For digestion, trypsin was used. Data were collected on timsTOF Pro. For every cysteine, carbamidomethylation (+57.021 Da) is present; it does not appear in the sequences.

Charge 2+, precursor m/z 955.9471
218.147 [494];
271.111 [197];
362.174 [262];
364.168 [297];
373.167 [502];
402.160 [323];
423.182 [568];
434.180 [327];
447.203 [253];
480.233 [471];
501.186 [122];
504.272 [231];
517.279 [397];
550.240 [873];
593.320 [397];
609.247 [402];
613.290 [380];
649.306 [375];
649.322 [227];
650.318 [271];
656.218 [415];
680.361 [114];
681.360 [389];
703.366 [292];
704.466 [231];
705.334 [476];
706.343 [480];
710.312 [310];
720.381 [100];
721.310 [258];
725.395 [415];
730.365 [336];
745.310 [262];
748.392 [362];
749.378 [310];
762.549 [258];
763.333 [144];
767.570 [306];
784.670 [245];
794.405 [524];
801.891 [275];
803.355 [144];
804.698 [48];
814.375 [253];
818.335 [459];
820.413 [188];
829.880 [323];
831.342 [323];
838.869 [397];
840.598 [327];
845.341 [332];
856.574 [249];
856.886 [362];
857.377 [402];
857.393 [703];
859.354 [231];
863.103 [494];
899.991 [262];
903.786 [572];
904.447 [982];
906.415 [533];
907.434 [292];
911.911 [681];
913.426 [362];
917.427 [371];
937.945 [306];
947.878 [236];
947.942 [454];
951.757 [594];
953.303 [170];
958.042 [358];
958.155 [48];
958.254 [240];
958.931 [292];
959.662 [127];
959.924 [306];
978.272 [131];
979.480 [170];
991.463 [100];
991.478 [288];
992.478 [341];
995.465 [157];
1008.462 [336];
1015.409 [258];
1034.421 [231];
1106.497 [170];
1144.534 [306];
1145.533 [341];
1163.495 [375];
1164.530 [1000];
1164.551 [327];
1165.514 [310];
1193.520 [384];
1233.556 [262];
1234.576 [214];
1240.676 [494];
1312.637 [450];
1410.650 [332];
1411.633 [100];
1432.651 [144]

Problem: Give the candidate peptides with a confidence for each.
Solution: VVSTDFVGDSHSSIFDAK - 0.99

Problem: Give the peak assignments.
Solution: 218.147 is y2, 593.320 is y5, 649.322 is b6, 680.361 is y6, 705.334 is y13^2, 730.365 is b7-H2O, 748.392 is b7, 749.378 is y7-H2O, 856.886 is y16^2, 857.393 is y16^2 M+1, 904.447 is y8, 906.415 is y17^2, 991.478 is y9, 992.478 is y9 M+1, 1106.497 is y10, 1144.534 is b11, 1145.533 is y11-H2O